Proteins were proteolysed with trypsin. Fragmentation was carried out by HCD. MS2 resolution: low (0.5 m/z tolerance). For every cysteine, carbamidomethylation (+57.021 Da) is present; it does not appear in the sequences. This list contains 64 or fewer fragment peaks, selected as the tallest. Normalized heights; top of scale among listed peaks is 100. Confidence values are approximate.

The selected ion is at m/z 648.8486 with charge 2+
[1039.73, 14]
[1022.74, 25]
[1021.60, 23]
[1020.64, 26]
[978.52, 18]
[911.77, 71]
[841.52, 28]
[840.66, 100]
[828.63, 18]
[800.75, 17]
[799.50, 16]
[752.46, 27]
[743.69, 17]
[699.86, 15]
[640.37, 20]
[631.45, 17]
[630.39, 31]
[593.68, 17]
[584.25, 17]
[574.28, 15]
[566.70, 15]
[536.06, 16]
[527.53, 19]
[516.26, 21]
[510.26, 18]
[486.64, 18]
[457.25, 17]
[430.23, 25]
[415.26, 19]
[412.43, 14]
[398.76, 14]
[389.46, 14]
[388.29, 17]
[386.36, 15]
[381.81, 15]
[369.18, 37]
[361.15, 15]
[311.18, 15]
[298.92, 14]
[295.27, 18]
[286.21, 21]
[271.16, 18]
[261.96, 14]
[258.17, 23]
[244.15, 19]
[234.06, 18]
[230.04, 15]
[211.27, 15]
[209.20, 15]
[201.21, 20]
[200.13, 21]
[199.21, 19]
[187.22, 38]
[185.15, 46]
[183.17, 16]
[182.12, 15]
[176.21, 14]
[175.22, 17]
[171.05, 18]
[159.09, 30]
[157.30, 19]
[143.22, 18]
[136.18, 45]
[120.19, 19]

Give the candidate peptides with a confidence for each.
- DAAQAPLAAEALR | 99%

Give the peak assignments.
y_1	175.22
y_6	630.39
y_7	743.69
y_8	840.66
y_9	911.77
y_10	1039.73
b_2	187.22
b_3	258.17
b_4	386.36
b_5	457.25
y_1-18	157.30
y_10-17	1022.74
b_4-17	369.18
a_2	159.09
y_6 13C	631.45
y_8 13C	841.52